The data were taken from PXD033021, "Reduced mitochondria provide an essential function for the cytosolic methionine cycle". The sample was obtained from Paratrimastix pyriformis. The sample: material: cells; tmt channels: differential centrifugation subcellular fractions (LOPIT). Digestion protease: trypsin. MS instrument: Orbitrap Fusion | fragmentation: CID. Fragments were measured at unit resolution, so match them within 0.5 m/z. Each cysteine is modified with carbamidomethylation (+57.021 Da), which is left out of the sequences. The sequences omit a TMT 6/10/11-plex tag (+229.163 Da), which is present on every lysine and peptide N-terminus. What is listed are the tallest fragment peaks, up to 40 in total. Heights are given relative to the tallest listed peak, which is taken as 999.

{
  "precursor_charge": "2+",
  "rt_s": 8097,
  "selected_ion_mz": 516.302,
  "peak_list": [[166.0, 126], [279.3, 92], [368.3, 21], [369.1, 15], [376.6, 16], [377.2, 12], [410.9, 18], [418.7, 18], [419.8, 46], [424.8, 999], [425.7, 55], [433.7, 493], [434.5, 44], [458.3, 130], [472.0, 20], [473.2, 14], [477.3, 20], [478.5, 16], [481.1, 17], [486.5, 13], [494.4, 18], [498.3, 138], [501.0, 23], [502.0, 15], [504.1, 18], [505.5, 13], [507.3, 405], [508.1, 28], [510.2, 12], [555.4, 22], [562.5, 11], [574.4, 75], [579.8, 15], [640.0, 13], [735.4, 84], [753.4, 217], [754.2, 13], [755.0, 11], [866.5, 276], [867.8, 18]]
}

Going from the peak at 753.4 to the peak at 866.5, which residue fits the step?
The spacing comes out at 113.1. That corresponds to leucine or isoleucine (L/I), residue mass 113.1.

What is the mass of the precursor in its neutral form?
That works out to 1030.589 Da: (m/z − 1.00728) × 2.

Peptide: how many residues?
It contains 7 residues.

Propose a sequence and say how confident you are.
VEPPTLF
Conf.: high
Close rivals: none in contention

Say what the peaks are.
y(1) (166.0) | y(2) (279.3) | y(5) (574.4) | b(2) (458.3) | b(3) (555.4) | b(5) (753.4) | b(6) (866.5) | b(5)-H2O (735.4) | parent-H2O²⁺ (507.3) | b(5) M+1 (754.2)

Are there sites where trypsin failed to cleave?
It has none.

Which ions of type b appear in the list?
b2, b3, b5 and b6.

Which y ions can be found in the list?
y1, y2 and y5.